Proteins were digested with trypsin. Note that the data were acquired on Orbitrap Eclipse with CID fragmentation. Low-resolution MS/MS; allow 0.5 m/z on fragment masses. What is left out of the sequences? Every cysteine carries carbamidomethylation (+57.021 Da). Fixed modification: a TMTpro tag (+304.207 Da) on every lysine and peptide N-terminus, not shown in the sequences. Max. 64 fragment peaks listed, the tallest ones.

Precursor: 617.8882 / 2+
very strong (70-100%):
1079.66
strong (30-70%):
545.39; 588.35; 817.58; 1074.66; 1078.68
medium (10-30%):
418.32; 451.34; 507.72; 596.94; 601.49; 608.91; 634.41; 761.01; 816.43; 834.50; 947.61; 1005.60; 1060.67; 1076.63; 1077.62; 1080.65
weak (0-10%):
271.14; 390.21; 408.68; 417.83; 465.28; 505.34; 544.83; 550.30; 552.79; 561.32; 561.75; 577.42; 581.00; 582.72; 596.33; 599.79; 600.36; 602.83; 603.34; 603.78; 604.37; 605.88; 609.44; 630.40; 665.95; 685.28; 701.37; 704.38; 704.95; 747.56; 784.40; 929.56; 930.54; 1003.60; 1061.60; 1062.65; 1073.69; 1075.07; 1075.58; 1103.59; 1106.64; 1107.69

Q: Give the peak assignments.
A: {"y5": 601.49, "y7": 817.58, "b1": 418.32, "b2": 505.34, "b3": 634.41, "b4": 747.56, "b5": 834.50, "b6": 947.61, "b7": 1060.67, "y2-NH3": 271.14, "b5-H2O": 816.43, "b6-H2O": 929.56, "precursor-H2O²⁺": 608.91, "b6-H2O 13C": 930.54, "b7 13C": 1061.60}

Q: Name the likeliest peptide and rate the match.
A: LSELSLIR
Reliability: 99%